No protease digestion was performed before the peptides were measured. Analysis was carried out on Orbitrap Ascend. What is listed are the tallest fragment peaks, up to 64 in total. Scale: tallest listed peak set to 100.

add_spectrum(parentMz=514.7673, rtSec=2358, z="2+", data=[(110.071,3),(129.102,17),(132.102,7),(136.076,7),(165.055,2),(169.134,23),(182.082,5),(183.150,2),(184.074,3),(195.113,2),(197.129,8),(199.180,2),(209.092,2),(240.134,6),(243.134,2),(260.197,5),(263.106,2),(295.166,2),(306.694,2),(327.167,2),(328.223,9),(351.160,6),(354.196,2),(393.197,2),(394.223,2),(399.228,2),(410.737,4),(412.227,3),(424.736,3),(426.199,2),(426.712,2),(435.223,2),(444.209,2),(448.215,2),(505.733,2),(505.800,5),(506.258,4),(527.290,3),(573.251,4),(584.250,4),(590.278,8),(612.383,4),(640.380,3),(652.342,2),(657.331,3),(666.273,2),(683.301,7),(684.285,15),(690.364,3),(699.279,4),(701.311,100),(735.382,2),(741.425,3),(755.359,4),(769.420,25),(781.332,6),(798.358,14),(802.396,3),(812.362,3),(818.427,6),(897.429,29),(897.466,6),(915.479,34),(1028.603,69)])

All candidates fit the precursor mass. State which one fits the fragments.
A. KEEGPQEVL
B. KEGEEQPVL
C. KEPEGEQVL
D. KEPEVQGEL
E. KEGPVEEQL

B. How many b and y ions does each candidate match? 4 for A, 8 for B, 3 for C, 2 for D and 3 for E.

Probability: 99%
Marked peaks:
132.10,y(1)
328.22,y(3)
444.21,b(4)
573.25,b(5)
701.31,b(6)
351.16,b(6)++
798.36,b(7)
897.43,b(8)
240.13,b(2)-H2O
426.20,b(4)-H2O
683.30,b(6)-H2O
684.29,b(6)-NH3
781.33,b(7)-NH3
506.26,parent-NH3++
169.13,internal-PV-CO
197.13,internal-PV